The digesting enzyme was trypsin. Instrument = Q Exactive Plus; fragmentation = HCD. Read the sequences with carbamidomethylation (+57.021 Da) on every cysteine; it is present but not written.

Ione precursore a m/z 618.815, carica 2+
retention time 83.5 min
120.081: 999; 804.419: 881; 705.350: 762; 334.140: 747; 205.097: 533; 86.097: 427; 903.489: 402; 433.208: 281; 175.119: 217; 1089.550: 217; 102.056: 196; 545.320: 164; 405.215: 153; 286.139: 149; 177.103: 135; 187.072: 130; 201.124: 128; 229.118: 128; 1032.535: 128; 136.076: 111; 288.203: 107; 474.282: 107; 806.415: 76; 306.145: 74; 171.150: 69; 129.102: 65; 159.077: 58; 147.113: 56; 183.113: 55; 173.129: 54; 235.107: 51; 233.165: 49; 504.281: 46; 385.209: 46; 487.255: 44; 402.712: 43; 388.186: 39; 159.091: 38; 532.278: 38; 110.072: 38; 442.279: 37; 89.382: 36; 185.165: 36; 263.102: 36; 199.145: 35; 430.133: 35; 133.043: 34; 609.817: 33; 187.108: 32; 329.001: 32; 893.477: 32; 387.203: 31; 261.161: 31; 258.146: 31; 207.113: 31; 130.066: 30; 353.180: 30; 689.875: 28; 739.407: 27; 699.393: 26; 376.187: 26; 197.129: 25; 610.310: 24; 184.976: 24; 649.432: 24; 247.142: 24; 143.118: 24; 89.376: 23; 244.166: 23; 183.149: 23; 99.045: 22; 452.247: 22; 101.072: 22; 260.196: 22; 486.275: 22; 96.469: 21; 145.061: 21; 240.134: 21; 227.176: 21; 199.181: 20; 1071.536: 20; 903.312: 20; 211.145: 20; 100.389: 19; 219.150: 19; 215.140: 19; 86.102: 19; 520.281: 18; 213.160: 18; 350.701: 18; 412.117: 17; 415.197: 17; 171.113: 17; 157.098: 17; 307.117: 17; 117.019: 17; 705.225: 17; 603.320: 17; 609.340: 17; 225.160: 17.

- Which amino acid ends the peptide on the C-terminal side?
  R = arginine.

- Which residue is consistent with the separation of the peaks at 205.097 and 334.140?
  A gap of 129.043 fits glutamate (E), residue mass 129.043.

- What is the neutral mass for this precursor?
  A neutral mass of 1235.615 Da follows from (m/z − 1.00728) × 2.

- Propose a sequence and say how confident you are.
  FGEVVCAWIR (confident)

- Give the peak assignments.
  {"y1+": 175.119, "y2+": 288.203, "y3+": 474.282, "y4+": 545.320, "y5+": 705.350, "y5++": 353.180, "y6+": 804.419, "y6++": 402.712, "y7+": 903.489, "y7++": 452.247, "y8+": 1032.535, "y9+": 1089.550, "b2+": 205.097, "b3+": 334.140, "b4+": 433.208, "b5+": 532.278, "y9-H2O+": 1071.536, "b4-H2O+": 415.197, "a2+": 177.103, "a3+": 306.145, "a4+": 405.215, "a5+": 504.281, "internal GE-CO": 159.077, "internal VV-CO": 171.150, "internal GE": 187.072, "internal VV": 199.145, "internal EV-CO": 201.124, "internal EV": 229.118, "internal GEV": 286.139, "internal GEVV": 385.209, "L/I immonium": 86.097, "E immonium": 102.056, "F immonium": 120.081, "C(cam) immonium": 133.043, "W immonium": 159.091}

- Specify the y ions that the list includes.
  y1, y2, y3, y4, y5, y6, y7, y8 and y9.